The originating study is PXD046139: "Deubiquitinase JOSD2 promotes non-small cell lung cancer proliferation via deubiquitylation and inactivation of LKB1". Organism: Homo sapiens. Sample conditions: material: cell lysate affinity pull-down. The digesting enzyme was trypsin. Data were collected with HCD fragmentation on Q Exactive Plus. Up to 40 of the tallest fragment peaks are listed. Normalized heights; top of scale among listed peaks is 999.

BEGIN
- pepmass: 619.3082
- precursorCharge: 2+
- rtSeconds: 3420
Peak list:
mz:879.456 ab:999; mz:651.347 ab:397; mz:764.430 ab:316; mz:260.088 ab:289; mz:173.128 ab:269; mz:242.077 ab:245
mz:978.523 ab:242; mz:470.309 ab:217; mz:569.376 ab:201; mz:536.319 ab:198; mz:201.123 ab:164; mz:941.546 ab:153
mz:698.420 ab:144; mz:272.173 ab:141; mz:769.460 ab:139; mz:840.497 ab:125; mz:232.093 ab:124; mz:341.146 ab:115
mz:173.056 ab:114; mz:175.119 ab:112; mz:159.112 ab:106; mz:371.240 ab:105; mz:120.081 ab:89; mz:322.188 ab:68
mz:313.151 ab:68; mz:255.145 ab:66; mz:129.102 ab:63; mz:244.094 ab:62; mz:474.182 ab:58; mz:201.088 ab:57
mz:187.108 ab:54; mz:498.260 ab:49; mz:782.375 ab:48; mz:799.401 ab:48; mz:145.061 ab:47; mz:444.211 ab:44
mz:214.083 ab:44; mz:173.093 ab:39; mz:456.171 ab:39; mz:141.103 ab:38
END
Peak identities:
120.081  imm(F)
129.102  y1-H2O
145.061  a2
159.112  internal SV-CO
173.056  b2
187.108  internal SV
232.093  a3
242.077  b3-H2O
244.094  internal ADG
260.088  b3
341.146  b4-H2O
444.211  b9++
456.171  b5-H2O
474.182  b5
764.430  y7
879.456  y8
978.523  y9
Putative peptide: GDSVDKVADGFK (more likely than not, 80%)
Observed mass: 1236.602 Da